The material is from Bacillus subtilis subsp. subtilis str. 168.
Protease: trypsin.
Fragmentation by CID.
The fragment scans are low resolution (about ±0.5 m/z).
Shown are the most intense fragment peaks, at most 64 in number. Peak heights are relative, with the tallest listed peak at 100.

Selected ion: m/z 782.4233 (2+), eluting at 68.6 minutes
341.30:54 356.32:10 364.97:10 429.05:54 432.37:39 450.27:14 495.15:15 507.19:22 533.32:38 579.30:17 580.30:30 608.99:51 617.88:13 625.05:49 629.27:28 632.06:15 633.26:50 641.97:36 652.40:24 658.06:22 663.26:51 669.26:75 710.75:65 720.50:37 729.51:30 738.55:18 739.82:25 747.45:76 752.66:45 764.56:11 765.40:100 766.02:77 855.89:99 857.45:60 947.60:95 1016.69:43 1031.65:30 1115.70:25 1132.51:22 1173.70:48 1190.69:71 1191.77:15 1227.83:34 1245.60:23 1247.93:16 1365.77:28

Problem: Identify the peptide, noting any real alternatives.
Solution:
* LFIENNSNVTLTAK: 0.99

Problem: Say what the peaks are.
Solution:
y9	947.60
y11	1190.69
y4	432.37
y5	533.32
b9	1031.65
y7-17	729.51
b10-17	1115.70
y12(2+)	652.40
b11	1245.60
b10	1132.51
y11+i	1191.77
b3-18	356.32
y7-18(2+)	364.97